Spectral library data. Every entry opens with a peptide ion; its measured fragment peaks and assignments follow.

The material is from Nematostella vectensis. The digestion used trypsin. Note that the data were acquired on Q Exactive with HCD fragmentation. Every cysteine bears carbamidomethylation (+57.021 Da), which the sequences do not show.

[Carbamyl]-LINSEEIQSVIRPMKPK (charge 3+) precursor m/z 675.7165
141.103, 0.11
147.113, 0.11 <y1>
157.098, 0.90 <b1>
159.078, 0.08
159.092, 0.81
169.098, 0.23
187.087, 0.12
197.129, 0.21
199.181, 0.54
200.140, 0.07
201.123, 0.07
202.083, 0.16
215.140, 0.09
226.156, 0.15 <y2-H2O>
227.176, 0.22
228.135, 0.24
242.188, 0.08 <a2>
243.135, 0.54
244.166, 0.72 <y2>
261.145, 0.07
270.182, 0.26 <b2>
274.103, 0.11
277.119, 0.16
299.104, 0.06
300.193, 1.00 <SVI internal>
316.130, 0.07
341.219, 0.10
346.124, 0.08 <SEE internal>
364.190, 0.07
399.261, 0.07
413.242, 0.10
449.245, 0.08
460.169, 0.11 <NSEE internal>
531.265, 0.10
545.266, 0.09
592.356, 0.16 <y10++>
600.362, 0.09 <y5>
603.295, 0.07
604.296, 0.07
648.898, 0.19 <y11++>
713.420, 0.30 <y12++>
756.460, 0.11 <y6>
777.938, 0.27 <y13++>
812.471, 0.10
821.457, 0.42 <y14++>
831.404, 0.17
832.406, 0.24
861.459, 0.08
869.464, 0.11 <y15-H2O++>
869.968, 0.43 <y15-NH3++>
878.478, 0.80 <y15++>
902.439, 0.24
903.443, 0.59
926.511, 0.15 <y16-NH3++>
927.001, 0.10
935.022, 0.29 <y16++>
940.540, 0.08
1055.643, 0.16 <y9>
1061.526, 0.14
1088.518, 0.11
1089.520, 0.51
1183.698, 0.15 <y10>
1218.563, 0.12
1512.795, 0.13
Estimated confidence: good, 85%

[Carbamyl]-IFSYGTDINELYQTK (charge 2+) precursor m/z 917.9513
129.103, 1.00 <a1>
130.086, 0.11 <y1-NH3>
136.076, 0.89 <Imm-Y>
143.118, 0.08
147.113, 0.23 <y1>
157.098, 0.68 <b1>
159.078, 0.07 <GT internal>
159.092, 0.41
171.114, 0.08
185.166, 0.07
197.128, 0.11
201.088, 0.13
201.123, 0.11 <DI-CO internal>
207.114, 0.07
211.144, 0.08
215.142, 0.09 <EL-CO internal>
218.012, 0.07
223.109, 0.13
227.139, 0.08
229.119, 0.10 <DI internal>
233.166, 0.12
243.135, 0.34 <EL internal>
244.133, 0.07
248.161, 0.31 <y2>
261.160, 0.11
272.161, 0.12
274.122, 0.08
290.081, 0.13
292.131, 0.07 <YQ internal>
304.166, 0.57 <b2>
330.182, 0.09
342.204, 0.08
357.178, 0.14 <INE internal>
358.209, 0.10 <y3-H2O>
361.119, 0.08
373.188, 0.91 <b3-H2O>
376.222, 0.08 <y3>
379.130, 0.25
385.246, 0.14
387.202, 0.10
391.201, 0.15 <b3>
401.201, 0.07
532.316, 0.09
536.253, 0.09 <b4-H2O>
539.285, 0.54 <y4>
559.290, 0.07
578.684, 0.07
636.266, 0.10
652.373, 0.15 <y5>
751.324, 0.08
782.412, 0.08
895.454, 0.43 <y7>
1008.546, 0.12 <y8>
1083.526, 0.07
1123.562, 0.27 <y9>
1165.560, 0.07
1224.620, 0.11 <y10>
1225.590, 0.07
1263.616, 0.13 <y11-H2O>
1281.635, 0.77 <y11>
1307.664, 0.07
1444.698, 0.15 <y12>
1531.718, 0.15 <y13>
1532.741, 0.11
Estimated confidence: good, 90%

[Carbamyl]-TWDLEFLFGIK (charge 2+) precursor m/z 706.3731
97.722, 0.07
115.051, 0.02
120.081, 0.11 <Imm-F>
129.103, 0.03 <y1-H2O>
130.066, 0.02
130.087, 0.02 <y1-NH3>
132.081, 0.03
136.076, 0.02
145.061, 0.07 <b1>
147.113, 0.08 <y1>
159.092, 0.32 <Imm-W>
173.129, 0.02
176.720, 0.02
183.114, 0.02
187.087, 0.02
201.124, 0.02
204.725, 0.02
214.119, 0.13
215.140, 0.02
233.165, 0.02
260.140, 0.08
261.161, 0.03
279.171, 0.09
285.088, 0.02
288.135, 0.04
297.156, 1.00
302.114, 0.12
313.131, 0.02 <b2-H2O>
315.167, 0.27
317.219, 0.09 <y3>
362.211, 0.02
374.625, 0.02
403.162, 0.10
410.242, 0.46
428.250, 0.09
446.169, 0.11 <b3>
464.289, 0.08 <y4>
505.231, 0.02 <DLEF internal>
559.254, 0.03 <b4>
577.377, 0.02 <y5>
642.273, 0.02
724.438, 0.10 <y6>
853.487, 0.15 <y7>
966.559, 0.09 <y8>
1081.591, 0.17 <y9>
1082.578, 0.08
1267.642, 0.03
Estimated confidence: good, 90%

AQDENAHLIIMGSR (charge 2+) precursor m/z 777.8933
110.072, 0.17 <Imm-H>
120.081, 0.84
129.102, 0.13
136.076, 0.07
147.077, 0.19
175.120, 0.16 <y1>
178.054, 0.05
179.049, 0.05
183.077, 0.06 <b2-NH3>
200.104, 0.10 <b2>
201.123, 0.04
211.144, 0.05
213.161, 0.04
217.082, 0.05
223.157, 0.21
233.166, 0.61
244.131, 0.12
251.150, 0.20
261.161, 0.21
268.167, 0.06
274.123, 0.17
276.102, 0.52 <MGS internal>
288.203, 0.14
315.132, 0.05 <b3>
319.174, 0.13 <y3>
346.226, 0.05
364.234, 0.10 <HLI internal>
369.216, 0.11
450.213, 0.15 <y4>
497.275, 0.14
500.275, 0.04
504.195, 0.12
514.283, 0.08
515.284, 1.00
563.298, 0.27 <y5>
564.283, 0.04
578.312, 0.04
613.349, 0.04
620.827, 0.04 <y11++>
621.337, 0.05
631.357, 0.06
676.388, 0.23 <y6>
678.342, 0.11 <y12++>
714.403, 0.05
759.396, 0.06
760.366, 0.06
766.314, 0.06 <b7>
769.369, 0.14 <parent-NH3++>
789.467, 0.18 <y7>
871.394, 0.06
879.398, 0.11 <b8>
923.377, 0.13
926.539, 0.20
927.911, 0.05
997.573, 0.07 <y9>
1035.455, 0.25
1036.936, 0.05
1060.433, 0.20
1105.563, 0.05 <b10>
1111.604, 0.05 <y10>
1173.507, 0.05
1310.579, 0.11
1311.545, 0.04
1355.680, 0.06 <y12>
Estimated confidence: firm, 99%